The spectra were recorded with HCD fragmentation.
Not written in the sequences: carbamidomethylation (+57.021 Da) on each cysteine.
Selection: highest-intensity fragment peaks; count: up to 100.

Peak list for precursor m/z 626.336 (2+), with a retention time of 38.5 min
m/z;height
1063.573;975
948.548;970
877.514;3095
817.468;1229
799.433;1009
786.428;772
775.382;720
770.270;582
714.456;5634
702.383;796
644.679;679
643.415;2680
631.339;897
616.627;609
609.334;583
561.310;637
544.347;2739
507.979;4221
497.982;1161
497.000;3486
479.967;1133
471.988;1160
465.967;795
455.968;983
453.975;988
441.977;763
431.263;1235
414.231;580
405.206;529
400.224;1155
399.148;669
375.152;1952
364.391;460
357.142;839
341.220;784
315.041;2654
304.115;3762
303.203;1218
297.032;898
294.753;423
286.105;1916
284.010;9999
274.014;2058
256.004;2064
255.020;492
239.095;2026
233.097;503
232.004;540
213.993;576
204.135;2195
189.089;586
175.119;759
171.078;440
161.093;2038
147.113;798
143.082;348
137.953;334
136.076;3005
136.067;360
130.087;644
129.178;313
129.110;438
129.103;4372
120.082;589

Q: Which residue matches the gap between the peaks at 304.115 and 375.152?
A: Here the gap is 71.037, a match for alanine (A) with its residue mass of 71.037.

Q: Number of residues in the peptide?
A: Residue count: 12.

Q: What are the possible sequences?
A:
  TSDAYAVIQVGK (99%)

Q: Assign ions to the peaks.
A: y1-H2O+ = 129.103, y1-NH3+ = 130.087, Imm-Y = 136.076, y1+ = 147.113, a2+ = 161.093, b2-H2O+ = 171.078, b2+ = 189.089, y2+ = 204.135, b3-H2O+ = 286.105, y3+ = 303.203, b3+ = 304.115, internal-VIQ = 341.220, b4-H2O+ = 357.142, b4+ = 375.152, y4-NH3+ = 414.231, y4+ = 431.263, y5+ = 544.347, y6+ = 643.415, y7+ = 714.456, y8+ = 877.514, y9+ = 948.548, y10+ = 1063.573